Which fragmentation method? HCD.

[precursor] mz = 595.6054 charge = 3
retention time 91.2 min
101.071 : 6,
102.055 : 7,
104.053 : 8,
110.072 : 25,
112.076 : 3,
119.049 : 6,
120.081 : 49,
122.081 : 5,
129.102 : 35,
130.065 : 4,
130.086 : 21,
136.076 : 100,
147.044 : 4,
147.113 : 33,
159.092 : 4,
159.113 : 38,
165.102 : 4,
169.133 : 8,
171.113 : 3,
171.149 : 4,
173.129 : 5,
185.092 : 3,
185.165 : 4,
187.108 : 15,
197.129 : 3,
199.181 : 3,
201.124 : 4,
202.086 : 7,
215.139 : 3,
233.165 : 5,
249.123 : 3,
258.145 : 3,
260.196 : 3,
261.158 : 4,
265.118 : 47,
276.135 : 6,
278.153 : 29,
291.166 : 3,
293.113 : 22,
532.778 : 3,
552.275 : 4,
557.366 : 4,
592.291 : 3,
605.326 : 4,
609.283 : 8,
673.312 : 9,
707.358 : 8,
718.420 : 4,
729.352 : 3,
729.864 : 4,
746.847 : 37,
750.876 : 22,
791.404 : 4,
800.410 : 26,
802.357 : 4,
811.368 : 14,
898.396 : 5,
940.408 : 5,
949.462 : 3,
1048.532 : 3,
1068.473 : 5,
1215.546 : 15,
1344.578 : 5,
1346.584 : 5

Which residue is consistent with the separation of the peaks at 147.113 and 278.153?
A difference of 131.040 is observed; it matches methionine (M), residue mass 131.040.

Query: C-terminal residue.
Lysine (K)

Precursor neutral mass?
Result 1783.794 Da; calc: (m/z − 1.00728) × 3.

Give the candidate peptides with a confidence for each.
1) YEFQYRPSFSSDMK, probability 0.99

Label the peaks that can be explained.
147.11 [y_1]; 278.15 [y_2]; 898.40 [y_8]; 609.28 [y_10++]; 673.31 [y_11++]; 746.85 [y_12++]; 811.37 [y_13++]; 293.11 [b_2]; 129.10 [y_1-H2O]; 130.09 [y_1-NH3]; 802.36 [y_13-H2O++]; 265.12 [a_2]; 185.09 [int. PS]; 276.14 [int. FQ]; 101.07 [immonium Q]; 102.06 [immonium E]; 104.05 [immonium M]; 120.08 [immonium F]; 136.08 [immonium Y]